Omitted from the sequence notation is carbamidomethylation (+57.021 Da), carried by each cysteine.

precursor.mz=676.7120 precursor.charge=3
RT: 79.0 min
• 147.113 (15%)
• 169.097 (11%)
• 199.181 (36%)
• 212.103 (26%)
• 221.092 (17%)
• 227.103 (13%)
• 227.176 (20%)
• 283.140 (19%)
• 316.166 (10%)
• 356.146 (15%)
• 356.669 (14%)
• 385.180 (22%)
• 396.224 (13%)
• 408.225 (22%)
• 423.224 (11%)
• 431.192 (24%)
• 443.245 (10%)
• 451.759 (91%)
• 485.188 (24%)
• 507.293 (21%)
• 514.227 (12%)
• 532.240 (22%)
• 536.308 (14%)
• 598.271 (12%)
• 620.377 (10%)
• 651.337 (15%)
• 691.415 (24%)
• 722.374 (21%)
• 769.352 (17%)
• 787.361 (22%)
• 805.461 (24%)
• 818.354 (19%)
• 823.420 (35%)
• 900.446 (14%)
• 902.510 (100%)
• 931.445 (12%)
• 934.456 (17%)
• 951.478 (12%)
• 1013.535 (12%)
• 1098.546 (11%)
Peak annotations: 147.11 [y1+] | 169.10 [internal PA] | 199.18 [a2+] | 212.10 [internal PN] | 227.18 [b2+] | 283.14 [internal PNA] | 316.17 [internal PAF] | 396.22 [internal IPNA] | 408.23 [y3+] | 431.19 [internal PAFD] | 443.25 [y8-NH3++] | 451.76 [y8++] | 507.29 [y4+] | 532.24 [internal PAFDT] | 620.38 [y5+] | 691.42 [y6+] | 805.46 [y7+] | 902.51 [y8+] | 1013.54 [b10+]
Proposed peptide: LLPAFDTPTGIPNALVNFK - 99%
Modifications: none | Elemental formula: C96H150N22O26 | Calculated monoisotopic mass: 2027.1092 Da | Intensity explained: 59% | Order not fixed by the main ion series: P3-G10, N17-F18
Probably co-isolated: YGLPEEEIFQTADLFEK (3+), giving 221.09 [b2+] | 423.22 [y3+] | 536.31 [y4+] | 651.34 [y5+] | 722.37 [y6+] | 818.35 [b7+] | 823.42 [y7+] | 931.45 [b8+] | 951.48 [y8+] | 1098.55 [y9+]

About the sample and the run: The sample is from Psylliodes chrysocephalus. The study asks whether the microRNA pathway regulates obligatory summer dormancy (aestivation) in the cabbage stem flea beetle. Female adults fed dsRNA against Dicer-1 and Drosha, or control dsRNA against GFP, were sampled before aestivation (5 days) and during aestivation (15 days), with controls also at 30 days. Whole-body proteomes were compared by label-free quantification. The sample: material: whole body, adult females (pool of 4). Cleaved with trypsin. Which instrument and fragmentation? Q Exactive and HCD.